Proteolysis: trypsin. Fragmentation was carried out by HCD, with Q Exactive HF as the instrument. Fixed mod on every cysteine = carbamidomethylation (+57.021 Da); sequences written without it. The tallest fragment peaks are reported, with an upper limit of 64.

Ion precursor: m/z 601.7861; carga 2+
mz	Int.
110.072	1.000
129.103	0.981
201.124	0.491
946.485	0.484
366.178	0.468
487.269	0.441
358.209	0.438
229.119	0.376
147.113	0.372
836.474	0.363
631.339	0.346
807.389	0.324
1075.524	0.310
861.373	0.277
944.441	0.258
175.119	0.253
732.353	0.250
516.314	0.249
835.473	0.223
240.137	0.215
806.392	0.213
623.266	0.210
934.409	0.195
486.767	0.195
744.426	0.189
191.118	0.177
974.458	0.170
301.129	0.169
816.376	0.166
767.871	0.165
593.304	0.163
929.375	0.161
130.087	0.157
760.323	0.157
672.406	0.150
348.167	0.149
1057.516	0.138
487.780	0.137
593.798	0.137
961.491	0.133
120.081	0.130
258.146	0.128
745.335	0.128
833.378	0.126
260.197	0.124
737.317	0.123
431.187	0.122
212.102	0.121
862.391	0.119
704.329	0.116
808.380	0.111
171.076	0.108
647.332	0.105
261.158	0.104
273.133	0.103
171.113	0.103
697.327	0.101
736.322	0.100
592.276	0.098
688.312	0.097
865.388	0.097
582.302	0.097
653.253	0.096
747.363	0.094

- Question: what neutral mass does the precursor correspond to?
  It is 1201.558 Da, since (m/z − 1.00728) × 2 gives that value.

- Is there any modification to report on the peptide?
  No, none.

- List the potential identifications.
  VEITHCGQMK
Confidence: almost certain, 99%

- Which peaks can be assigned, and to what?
  110.072 = imm. H, 129.103 = y1-H2O, 130.087 = y1-NH3, 147.113 = y1, 201.124 = a2, 229.119 = b2, 431.187 = y7(2+), 623.266 = y5, 760.323 = y6, 861.373 = y7, 974.458 = y8
Likely interfering peptide: DIHYSVKPNK (2+, m/z 600.83): 261.158 = y2, 358.209 = y3, 366.178 = b3, 672.406 = y6, 835.473 = y7